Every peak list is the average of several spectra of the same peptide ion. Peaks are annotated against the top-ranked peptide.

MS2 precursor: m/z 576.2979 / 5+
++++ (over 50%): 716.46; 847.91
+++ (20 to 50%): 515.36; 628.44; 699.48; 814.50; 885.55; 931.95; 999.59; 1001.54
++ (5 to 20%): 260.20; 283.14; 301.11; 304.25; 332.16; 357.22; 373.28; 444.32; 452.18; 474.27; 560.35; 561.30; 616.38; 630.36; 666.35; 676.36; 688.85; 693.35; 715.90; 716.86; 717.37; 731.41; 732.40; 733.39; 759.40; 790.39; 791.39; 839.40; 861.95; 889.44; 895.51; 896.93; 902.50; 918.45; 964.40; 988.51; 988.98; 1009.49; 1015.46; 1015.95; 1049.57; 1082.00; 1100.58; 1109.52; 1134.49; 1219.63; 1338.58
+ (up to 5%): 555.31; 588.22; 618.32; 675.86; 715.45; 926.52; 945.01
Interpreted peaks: 260.20 (y2 +LK); 373.28 (y3 +L); 444.32 (y4 +A); 515.36 (y5 +A); 628.44 (y6 +L); 699.48 (y7 +A); 814.50 (y8 +D); 885.55 (y9 +A); 999.59 (y10 +N); 357.22 (b3 +DKL); 561.30 (b5 +GF); 618.32 (b6 +G); 731.41 (b7 +I); 716.86 (b13(2+)); 790.39 (b14(2+) +F); 847.91 (b15(2+) +D); 839.40 (b15-NH3(2+)); 301.11 (internal NAD); 732.40 (b7+i)
Sequences that fit:
#1 DKLGFGIYNVHMGFDP(ox)ANADALAALLK (0.90)
#2 DKLGFGIYNVHM(ox)GFDPANADALAALLK (0.05)
The peaks do not settle the modification site.
Cleavages seen: 16 of 26

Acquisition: The sample material stems from Escherichia coli. The experiment used HCD for fragmentation.